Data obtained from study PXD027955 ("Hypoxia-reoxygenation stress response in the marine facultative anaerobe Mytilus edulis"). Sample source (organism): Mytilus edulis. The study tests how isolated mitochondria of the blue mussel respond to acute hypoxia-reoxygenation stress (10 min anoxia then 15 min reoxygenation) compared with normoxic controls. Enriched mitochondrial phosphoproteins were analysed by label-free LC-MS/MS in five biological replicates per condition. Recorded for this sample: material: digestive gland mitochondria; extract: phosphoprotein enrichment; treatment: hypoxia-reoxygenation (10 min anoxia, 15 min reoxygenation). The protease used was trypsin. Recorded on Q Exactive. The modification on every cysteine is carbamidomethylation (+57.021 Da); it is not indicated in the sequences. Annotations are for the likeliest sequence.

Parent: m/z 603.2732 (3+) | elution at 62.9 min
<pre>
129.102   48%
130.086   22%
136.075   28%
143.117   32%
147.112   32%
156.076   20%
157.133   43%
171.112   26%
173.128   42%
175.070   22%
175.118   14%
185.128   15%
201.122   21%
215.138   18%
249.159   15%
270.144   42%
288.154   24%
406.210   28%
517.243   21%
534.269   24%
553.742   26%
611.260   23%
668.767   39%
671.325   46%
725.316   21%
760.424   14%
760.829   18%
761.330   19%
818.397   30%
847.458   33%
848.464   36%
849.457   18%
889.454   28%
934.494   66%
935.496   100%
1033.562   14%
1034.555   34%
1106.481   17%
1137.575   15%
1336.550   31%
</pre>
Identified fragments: 147.112 -> y1 +K, 406.210 -> y3 +CV, 534.269 -> y4 +Q, 671.325 -> y5 +H, 818.397 -> y6 +F, 1106.481 -> y8 +CQ, 553.742 -> y8²⁺, 611.260 -> y9²⁺ +D, 1336.550 -> y10 +D, 668.767 -> y10²⁺, 725.316 -> y11²⁺ +I, 760.829 -> y12²⁺ +A, 175.070 -> b2 +SS, 288.154 -> b3 +I, 129.102 -> y1-H2O, 130.086 -> y1-NH3, 517.243 -> y4-NH3, 270.144 -> b3-H2O, 157.133 -> int. IA-CO, 173.128 -> int. SI-CO, 185.128 -> int. IA, 201.122 -> int. SI, 761.330 -> y12²⁺+i
Rank 1: SSIAIDDCQFHQCVK
Confidence: 99%
Chemical formula: C75H118N22O26S2; Precursor mass error: -2.8 ppm; Intensity explained: 56%; Protein match: RNA helicase (MEDL_2870, A0A8S3PUI8); Location: 242-256; Taxon: Mytilus edulis; Order not shown by the fragments: C8-Q9, C13-V14